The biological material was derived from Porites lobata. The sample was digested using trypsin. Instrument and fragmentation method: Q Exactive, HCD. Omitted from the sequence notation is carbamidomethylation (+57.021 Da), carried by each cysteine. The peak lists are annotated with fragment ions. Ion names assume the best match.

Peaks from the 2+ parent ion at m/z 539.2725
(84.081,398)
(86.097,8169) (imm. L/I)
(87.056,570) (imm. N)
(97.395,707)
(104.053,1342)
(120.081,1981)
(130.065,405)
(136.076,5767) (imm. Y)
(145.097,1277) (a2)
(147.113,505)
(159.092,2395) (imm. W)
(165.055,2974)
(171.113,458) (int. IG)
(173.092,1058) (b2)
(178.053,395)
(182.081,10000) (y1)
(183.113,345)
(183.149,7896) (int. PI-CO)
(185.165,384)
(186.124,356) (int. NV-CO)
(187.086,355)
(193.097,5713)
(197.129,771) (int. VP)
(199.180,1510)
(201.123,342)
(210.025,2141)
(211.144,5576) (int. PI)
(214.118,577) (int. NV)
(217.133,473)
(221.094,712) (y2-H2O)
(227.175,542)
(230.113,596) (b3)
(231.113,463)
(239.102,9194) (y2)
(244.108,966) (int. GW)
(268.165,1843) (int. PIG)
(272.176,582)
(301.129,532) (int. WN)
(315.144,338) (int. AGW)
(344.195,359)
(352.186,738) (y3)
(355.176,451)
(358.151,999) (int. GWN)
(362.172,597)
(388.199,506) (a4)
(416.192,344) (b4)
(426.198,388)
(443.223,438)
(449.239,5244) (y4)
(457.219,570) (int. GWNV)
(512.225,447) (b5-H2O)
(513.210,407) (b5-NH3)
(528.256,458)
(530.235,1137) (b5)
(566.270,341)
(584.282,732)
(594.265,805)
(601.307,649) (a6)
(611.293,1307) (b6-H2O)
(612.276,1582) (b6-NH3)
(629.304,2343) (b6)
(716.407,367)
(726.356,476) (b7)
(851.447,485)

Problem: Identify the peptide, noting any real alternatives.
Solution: TAGWNVPIGY
Conf.: secure, 99%
Next best: none

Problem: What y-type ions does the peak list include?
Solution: y1, y2, y3 and y4.